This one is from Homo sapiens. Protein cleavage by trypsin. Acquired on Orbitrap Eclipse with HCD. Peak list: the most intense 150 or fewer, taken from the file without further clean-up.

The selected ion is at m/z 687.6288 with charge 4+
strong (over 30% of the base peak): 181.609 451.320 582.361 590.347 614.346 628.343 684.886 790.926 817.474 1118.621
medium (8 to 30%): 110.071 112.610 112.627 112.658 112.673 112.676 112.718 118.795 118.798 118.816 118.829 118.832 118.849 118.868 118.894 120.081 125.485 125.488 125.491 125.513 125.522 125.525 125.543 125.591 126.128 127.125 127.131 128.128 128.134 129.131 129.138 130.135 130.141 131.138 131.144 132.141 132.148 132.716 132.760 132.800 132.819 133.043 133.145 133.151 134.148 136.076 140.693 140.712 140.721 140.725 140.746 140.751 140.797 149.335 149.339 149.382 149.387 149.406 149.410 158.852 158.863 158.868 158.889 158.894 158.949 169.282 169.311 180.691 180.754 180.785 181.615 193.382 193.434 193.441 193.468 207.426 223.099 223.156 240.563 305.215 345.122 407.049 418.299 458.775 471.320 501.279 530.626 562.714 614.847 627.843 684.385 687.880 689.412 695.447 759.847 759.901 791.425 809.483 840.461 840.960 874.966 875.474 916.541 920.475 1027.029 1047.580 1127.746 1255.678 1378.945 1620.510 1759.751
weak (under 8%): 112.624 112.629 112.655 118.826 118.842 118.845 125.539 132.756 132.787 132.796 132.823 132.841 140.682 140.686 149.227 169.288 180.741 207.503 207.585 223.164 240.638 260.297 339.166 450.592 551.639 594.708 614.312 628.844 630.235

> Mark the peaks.
110.071 Imm-H, 126.128 reporter, 127.125 reporter, 127.131 reporter, 128.128 reporter, 128.134 reporter, 129.131 reporter, 129.138 reporter, 130.135 reporter, 130.141 reporter, 131.138 reporter, 131.144 reporter, 132.141 reporter, 132.148 reporter, 133.043 Imm-C(cam), 133.145 reporter, 133.151 reporter, 134.148 reporter, 305.215 whole tag, 418.299 b1, 451.320 y1, 582.361 y2, 590.347 b3, 628.343 b9++, 628.844 b9++ M+1, 684.886 b10++, 689.412 b4, 695.447 y3, 790.926 b12++, 791.425 b12++ M+1, 809.483 y4, 817.474 b5, 840.461 b13++, 840.960 b13++ M+1, 916.541 b6, 920.475 b14++, 1027.029 b16++, 1047.580 b7, 1118.621 b8, 1255.678 b9

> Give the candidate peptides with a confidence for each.
1) [+304.2071]-IGDVQVMAHLPDVC[+57.0215]VNLMK[+304.2071] (confidence 0.99)

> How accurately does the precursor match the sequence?
Against the calculated m/z of 687.6280, the error is +1.2 ppm.